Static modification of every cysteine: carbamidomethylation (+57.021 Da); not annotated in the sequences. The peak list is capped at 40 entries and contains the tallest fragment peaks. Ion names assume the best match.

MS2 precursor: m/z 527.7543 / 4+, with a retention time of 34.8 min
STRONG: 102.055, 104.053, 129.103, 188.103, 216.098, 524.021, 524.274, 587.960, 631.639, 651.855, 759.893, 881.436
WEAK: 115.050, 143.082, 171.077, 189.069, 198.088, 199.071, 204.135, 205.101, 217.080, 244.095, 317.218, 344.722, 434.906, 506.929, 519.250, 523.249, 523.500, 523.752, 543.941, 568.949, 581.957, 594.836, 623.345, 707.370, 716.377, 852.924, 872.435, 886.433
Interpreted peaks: 102.055: Imm-E; 104.053: Imm-M; 115.050: GG internal; 129.103: y1-H2O+; 188.103: a2+; 189.069: MG internal; 198.088: b2-H2O+; 199.071: b2-NH3+; 204.135: y2+; 216.098: b2+; 244.095: GGE internal; 317.218: y3+; 344.722: y7++; 434.906: y14+++; 506.929: y16+++; 523.249: precursor-H2O++++; 523.500: precursor-NH3++++; 523.752: precursor-NH3++++ M+1; 568.949: y18+++; 587.960: y19+++; 594.836: y12++; 623.345: y13++; 631.639: y20+++; 651.855: y14++; 707.370: y15-H2O++; 716.377: y15++; 759.893: y16++; 852.924: y18++; 872.435: y19-H2O++; 881.436: y19++
Putative peptide: NTMGGESEGGGGKEEGKSVIGK (99%)
Precursor error: +1.4 ppm; Matched intensity: 80%; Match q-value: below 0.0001; Residues whose order the peaks leave open: N1-T2, G5-E6, G11-E15, G16-V19, G21-K22

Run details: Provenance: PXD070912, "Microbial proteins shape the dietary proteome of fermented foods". Metaproteomic survey of 17 fermented foods, each analysed in triplicate, to measure how much microbial protein contributes to the food proteome. This subset holds three tempeh runs. Recorded for this sample: material: tempeh; extract: SDS lysate, S-Trap tryptic peptides. The proteins underwent trypsin digestion. Recorded with HCD fragmentation (instrument: Orbitrap Exploris 480).